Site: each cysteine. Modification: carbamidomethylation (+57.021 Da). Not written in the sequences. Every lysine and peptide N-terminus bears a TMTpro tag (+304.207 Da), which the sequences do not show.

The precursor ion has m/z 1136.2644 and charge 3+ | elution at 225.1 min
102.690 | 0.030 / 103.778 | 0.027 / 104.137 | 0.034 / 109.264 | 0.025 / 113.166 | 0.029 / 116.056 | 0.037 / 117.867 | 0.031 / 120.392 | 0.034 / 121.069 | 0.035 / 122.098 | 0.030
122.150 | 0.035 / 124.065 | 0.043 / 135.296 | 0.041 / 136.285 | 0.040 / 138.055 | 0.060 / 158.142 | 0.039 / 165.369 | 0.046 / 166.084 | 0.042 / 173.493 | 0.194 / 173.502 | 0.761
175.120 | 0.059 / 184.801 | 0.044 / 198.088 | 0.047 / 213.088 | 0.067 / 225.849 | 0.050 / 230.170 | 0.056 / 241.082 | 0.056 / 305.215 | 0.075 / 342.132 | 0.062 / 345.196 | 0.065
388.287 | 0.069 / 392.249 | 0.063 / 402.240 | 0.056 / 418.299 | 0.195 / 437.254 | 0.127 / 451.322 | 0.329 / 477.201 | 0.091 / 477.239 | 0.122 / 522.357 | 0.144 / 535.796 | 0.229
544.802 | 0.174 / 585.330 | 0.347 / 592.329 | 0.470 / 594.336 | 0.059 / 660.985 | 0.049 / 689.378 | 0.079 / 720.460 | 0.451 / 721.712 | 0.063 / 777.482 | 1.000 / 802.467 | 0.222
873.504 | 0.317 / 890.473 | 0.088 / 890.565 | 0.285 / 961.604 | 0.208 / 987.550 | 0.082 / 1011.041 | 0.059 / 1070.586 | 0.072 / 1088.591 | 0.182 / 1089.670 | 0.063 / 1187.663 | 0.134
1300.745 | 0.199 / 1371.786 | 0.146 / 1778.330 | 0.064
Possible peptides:
1. SAEPLANTVLASETEEEGNAQALGPTAK (99%)
Formula: C133[13C]14H242N34[15N]4O53
Theoretical neutral mass: 3405.7761 Da
Error: -1.4 ppm
Bond coverage: 17 of 27
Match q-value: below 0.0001
Protein: Treacle protein (Tcof1, O08784)
Species: Mus musculus
Matched peaks: 305.215: cleaved tag, 392.249: b1, 451.322: y1, 522.357: y2, 592.329: b3, 689.378: b4, 720.460: y4, 777.482: y5, 802.467: b5, 873.504: b6, 890.565: y6, 961.604: y7, 987.550: b7, 1070.586: b8-H2O, 1088.591: b8, 1089.670: y8, 1187.663: b9, 1300.745: b10, 1371.786: b11

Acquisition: The sample was taken from Mus musculus. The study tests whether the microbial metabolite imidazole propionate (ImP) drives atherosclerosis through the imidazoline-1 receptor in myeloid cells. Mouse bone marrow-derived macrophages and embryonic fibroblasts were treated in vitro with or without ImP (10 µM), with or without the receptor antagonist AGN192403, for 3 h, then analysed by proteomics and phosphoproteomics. Enzyme: trypsin. Data were collected with HCD fragmentation on Orbitrap Fusion.